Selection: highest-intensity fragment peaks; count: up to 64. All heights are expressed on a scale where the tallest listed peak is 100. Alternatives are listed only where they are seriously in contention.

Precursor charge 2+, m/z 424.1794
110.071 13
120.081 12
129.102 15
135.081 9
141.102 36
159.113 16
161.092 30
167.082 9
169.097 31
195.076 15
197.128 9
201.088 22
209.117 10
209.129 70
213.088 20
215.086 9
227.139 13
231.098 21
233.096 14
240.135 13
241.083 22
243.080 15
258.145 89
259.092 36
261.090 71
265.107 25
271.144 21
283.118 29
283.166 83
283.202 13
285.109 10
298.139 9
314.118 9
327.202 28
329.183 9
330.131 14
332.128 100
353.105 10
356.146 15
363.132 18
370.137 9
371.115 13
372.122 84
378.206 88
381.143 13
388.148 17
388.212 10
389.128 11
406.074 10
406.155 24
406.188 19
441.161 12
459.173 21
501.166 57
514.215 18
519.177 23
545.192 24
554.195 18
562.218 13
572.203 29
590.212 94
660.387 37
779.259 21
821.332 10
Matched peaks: 161.092 [y2 +AA], 258.145 [y3 +P], 329.183 [y4 +A], 259.092 [b2 +EE], 519.177 [b4 +ME], 590.212 [b5 +A], 240.135 [y3-H2O], 241.083 [b2-H2O], 372.122 [b3-H2O], 501.166 [b4-H2O], 572.203 [b5-H2O], 231.098 [a2], 562.218 [a5], 298.139 [EAP internal], 314.118 [MEA-H2O internal], 332.128 [MEA internal]
Sequences that fit:
1. EEMEAPAA, 99%
Formula: C34H54N8O15S
Calculated monoisotopic mass: 846.3429 Da
Precursor error: +1.5 ppm
Share of listed intensity explained: 38%
Bonds covered: 4 of 7
Protein match: Induced myeloid leukemia cell differentiation protein Mcl-1 (MCL1, Q07820)
Protein positions: 109-116
Measured neutral mass: 846.344 Da

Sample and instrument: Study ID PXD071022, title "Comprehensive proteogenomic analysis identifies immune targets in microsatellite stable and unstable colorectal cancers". Taxonomy: Homo sapiens. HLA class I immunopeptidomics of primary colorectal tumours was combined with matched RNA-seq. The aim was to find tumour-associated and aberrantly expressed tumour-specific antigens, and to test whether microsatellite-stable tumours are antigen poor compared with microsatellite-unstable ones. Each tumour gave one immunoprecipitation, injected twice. The sample: material: primary tumor tissue (large intestine); clinical group: colorectal adenocarcinoma; extract: HLA class I peptides (W6/32 immunoprecipitation). The analysis was done without digesting the sample with a protease. MS used: Orbitrap Ascend.